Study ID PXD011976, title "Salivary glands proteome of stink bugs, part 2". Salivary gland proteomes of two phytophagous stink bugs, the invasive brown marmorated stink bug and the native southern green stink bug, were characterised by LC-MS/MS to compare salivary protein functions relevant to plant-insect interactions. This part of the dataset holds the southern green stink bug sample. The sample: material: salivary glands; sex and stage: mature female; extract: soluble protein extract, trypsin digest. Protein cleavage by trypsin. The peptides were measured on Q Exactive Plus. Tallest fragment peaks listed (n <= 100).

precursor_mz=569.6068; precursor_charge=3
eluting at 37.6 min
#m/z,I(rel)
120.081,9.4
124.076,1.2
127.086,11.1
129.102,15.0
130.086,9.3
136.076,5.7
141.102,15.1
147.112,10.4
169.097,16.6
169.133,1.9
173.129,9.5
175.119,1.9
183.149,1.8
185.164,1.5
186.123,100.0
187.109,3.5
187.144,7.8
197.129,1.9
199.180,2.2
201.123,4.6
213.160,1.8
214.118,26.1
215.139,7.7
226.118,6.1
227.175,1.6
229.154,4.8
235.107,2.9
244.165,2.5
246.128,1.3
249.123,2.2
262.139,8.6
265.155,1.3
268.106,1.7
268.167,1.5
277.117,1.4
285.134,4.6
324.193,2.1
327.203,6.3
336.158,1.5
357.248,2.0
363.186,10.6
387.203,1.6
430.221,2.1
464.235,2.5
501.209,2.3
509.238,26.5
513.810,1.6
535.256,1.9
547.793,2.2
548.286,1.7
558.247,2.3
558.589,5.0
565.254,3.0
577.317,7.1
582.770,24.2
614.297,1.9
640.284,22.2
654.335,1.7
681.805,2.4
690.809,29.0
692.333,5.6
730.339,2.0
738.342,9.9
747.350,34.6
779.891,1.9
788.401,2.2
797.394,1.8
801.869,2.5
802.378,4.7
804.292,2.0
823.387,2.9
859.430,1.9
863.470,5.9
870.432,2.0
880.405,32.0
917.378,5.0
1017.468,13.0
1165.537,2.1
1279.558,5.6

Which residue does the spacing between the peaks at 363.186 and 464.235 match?
With a residue mass of 101.048, threonine (T) matches the gap of 101.049.

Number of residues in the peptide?
Number of residues: 15.

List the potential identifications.
NVLTN[Deamidated]FHGMDLTTDK (prob. 0.99)

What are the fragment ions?
120.081 = imm(F); 129.102 = y(1)-H2O; 130.086 = y(1)-NH3; 147.112 = y(1); 185.164 = internal VL-CO; 186.123 = a(2); 187.144 = internal LT-CO; 197.129 = internal LT-H2O; 213.160 = internal VL; 214.118 = b(2); 215.139 = internal LT; 262.139 = y(2); 285.134 = internal FH; 327.203 = b(3); 363.186 = y(3); 464.235 = y(4); 501.209 = internal TN[Deamidated]FH; 509.238 = y(9)++; 577.317 = y(5); 582.770 = y(10)++; 640.284 = y(11)++; 681.805 = y(12)-H2O++; 690.809 = y(12)++; 738.342 = y(13)-H2O++; 747.350 = y(13)++; 823.387 = y(7); 880.405 = y(8); 1017.468 = y(9); 1279.558 = y(11)

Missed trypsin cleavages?
No site was missed.

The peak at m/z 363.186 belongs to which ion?
The peak at m/z 363.186 belongs to y(3), i.e. the last 3 residues (TDK), charge 1+.